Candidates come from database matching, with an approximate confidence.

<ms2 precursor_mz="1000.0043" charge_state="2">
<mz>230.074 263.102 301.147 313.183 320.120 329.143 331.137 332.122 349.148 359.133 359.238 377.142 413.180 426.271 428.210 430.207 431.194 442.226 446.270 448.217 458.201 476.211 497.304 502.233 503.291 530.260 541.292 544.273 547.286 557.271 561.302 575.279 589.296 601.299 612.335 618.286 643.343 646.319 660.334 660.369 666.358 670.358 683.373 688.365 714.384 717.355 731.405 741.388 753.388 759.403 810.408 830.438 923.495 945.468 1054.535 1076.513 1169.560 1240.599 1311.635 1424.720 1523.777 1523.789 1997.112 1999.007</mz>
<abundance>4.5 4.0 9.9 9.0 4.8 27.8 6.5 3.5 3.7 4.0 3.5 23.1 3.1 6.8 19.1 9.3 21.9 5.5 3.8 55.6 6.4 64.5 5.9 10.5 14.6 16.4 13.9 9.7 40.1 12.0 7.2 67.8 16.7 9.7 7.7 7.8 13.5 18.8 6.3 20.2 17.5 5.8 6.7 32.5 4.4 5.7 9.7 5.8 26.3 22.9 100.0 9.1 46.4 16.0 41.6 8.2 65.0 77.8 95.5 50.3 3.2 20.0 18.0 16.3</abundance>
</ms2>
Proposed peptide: FDGGVVIAADMLGSYGSLAR (prob. 99%)
Modified residues: none
Theoretical neutral mass: 1997.9881 Da
Bond coverage: 16 of 19
Species: Mus musculus
Order not shown by the fragments: F1-D2, L18-R20
Assignments: 810.408 y8 | 1311.635 y13 | 1240.599 y12 | 575.279 b6 | 1169.560 y11 | 476.211 b5 | 448.217 a5 | 1424.720 y14 | 923.495 y9 | 1054.535 y10 | 547.286 a6 | 688.365 b7 | 329.143 internal DGGV | 753.388 y7 | 377.142 b4 | 759.403 b8 | 431.194 internal ADML | 660.369 a7 | 1523.789 y15 | 666.358 y6 | 945.468 b10 | 503.291 y5 | 557.271 b6-H2O | 731.405 a8 | 830.438 b9 | 1076.513 b11 | 458.201 b5-H2O | 670.358 b7-H2O | 741.388 b8-H2O | 320.120 b3 | 359.133 b4-H2O | 263.102 b2 | 446.270 y4 | 349.148 a4 | 359.238 y3

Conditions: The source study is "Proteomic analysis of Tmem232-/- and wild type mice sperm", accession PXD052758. The sample comes from Mus musculus. Sample details: material: sperm from caudal epididymis; time: 8 weeks old; multiplexed genotypes: Tmem232 knockout and wild type. Proteolysis: trypsin. These spectra were measured on timsTOF Pro. Fragments with a clear isotope pattern were recalculated as singly charged ions.